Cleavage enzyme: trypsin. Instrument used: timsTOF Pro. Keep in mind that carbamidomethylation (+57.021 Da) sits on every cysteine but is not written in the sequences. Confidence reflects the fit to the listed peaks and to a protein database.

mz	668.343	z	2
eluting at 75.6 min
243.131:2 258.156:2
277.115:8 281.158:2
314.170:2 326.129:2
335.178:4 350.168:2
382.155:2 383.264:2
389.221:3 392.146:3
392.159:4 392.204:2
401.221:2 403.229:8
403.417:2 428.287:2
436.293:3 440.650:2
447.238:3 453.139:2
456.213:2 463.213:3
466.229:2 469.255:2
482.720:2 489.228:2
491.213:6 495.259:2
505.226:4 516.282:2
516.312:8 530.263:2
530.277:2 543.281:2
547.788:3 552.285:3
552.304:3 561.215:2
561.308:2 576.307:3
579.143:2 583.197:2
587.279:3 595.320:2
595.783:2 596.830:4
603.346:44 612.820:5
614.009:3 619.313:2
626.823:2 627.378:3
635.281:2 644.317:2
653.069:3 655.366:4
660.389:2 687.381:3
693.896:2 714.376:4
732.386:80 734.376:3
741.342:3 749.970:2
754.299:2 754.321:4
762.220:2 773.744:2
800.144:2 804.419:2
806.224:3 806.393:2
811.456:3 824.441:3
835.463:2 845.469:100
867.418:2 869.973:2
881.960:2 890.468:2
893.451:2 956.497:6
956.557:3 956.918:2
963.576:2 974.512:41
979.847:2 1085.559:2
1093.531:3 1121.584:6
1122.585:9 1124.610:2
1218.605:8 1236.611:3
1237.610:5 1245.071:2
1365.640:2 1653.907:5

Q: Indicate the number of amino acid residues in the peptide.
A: It has 11 residues.

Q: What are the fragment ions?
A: 403.229 (y3); 516.312 (y4); 603.346 (y5); 732.386 (y6); 845.469 (y7); 974.512 (y8); 1121.584 (y9); 1236.611 (y10); 491.213 (b4); 714.376 (y6-H2O); 956.497 (y8-H2O); 552.285 (y9-H2O²⁺); 1218.605 (y10-H2O); 392.146 (int(DFE)); 505.226 (int(DFEL)); 1122.585 (y9+i)

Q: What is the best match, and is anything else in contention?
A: VDFELESLVER
Est. probability: 99%

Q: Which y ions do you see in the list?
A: y3, y4, y5, y6, y7, y8, y9 and y10.

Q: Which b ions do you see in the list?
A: b4.

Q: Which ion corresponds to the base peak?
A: m/z: 845.469 | Ion: y7 | Description: the last 7 residues (LESLVER), charge 1+